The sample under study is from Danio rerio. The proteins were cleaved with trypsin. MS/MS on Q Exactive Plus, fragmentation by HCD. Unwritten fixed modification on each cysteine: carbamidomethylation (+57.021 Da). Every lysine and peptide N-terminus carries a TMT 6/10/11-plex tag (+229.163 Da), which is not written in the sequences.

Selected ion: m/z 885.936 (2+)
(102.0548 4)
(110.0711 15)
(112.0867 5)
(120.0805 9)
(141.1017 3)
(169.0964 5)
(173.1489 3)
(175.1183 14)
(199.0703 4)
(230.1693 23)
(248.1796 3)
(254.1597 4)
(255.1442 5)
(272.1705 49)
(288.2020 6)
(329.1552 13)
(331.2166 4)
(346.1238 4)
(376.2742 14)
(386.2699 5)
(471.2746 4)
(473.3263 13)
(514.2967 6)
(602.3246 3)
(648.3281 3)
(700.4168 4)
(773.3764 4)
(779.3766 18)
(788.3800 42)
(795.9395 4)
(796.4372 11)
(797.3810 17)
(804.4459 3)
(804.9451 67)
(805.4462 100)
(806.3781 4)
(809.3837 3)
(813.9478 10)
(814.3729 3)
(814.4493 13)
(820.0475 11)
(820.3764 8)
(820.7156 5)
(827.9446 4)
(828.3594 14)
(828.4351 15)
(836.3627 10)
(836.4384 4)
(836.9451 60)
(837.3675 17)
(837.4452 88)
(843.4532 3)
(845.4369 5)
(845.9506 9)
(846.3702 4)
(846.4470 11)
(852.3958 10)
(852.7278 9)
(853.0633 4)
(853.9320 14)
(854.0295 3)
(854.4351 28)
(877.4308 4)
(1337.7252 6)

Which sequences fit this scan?
RM(+15.99)S(+79.97)VELSELEPR, very likely

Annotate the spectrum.
- 837.4452: precursor-H3PO4²⁺ isotope
- 836.9451: precursor-H3PO4²⁺
- 272.1705: y2
- 854.4351: precursor-CH4SO²⁺ isotope
- 230.1693: intact tag
- 853.9320: precursor-CH4SO²⁺
- 175.1183: y1
- 514.2967: y4
- 386.2699: b1
- 112.0867: imm(R-NH3)
- 255.1442: y2-NH3
- 102.0548: imm(E)
- 254.1597: y2-H2O
- 602.3246: b3-H3PO4
- 843.4532: y7